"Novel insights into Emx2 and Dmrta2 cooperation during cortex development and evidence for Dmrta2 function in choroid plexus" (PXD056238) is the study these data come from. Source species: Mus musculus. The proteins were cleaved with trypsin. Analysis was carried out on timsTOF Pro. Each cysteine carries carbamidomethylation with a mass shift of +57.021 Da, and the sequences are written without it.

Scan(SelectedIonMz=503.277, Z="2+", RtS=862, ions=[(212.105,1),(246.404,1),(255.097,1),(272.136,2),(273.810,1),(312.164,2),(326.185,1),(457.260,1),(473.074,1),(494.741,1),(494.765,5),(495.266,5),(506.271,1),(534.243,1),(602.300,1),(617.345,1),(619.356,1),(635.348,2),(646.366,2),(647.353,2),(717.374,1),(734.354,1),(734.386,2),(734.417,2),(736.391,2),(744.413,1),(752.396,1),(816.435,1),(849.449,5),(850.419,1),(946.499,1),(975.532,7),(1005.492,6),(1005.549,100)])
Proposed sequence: RDVYLSPR
How sure: 0.90
Calculated monoisotopic mass: 1004.5403 Da
Intensity explained: 76%
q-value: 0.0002
Neutral mass: 1004.539 Da
Order not fixed by the main ion series: Y4-L5, P7-R8
Assignments:
1005.549	prec
495.266	prec-NH3^2 M+1
849.449	y(7)
494.765	prec-NH3^2
734.386	b(6)
647.353	b(5)
272.136	b(2)
734.417	y(6)
635.348	y(5)
619.356	a(5)
617.345	y(5)-H2O